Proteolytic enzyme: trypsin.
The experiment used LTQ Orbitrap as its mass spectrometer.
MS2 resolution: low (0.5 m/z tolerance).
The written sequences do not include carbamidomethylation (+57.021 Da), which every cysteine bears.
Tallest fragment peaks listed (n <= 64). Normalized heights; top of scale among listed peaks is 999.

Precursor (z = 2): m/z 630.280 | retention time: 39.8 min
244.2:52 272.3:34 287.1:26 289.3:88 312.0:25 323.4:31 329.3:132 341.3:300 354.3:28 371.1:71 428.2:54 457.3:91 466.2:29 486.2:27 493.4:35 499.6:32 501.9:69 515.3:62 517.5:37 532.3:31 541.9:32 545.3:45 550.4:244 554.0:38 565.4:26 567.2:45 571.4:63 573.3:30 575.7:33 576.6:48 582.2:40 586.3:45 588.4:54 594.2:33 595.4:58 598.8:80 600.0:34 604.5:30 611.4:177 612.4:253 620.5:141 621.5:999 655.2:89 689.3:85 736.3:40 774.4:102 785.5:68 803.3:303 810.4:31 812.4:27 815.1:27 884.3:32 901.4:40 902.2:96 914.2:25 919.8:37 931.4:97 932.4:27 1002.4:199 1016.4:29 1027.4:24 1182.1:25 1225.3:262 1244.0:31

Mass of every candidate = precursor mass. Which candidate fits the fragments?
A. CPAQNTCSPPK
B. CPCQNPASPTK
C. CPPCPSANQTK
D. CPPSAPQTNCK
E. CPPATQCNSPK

Result: A, CPAQNTCSPPK.

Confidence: 99%
What each peak is: 244.2 y2 | 329.3 b3 | 341.3 y3 | 428.2 y4 | 457.3 b4 | 501.9 y9++ | 550.4 y10++ | 588.4 y5 | 621.5 prec-H2O++ | 655.2 b6-NH3 | 689.3 y6 | 785.5 y7-H2O | 803.3 y7 | 901.4 b8-H2O | 902.2 b8-NH3 | 931.4 y8 | 932.4 y8 M+1 | 1002.4 y9 | 1016.4 b9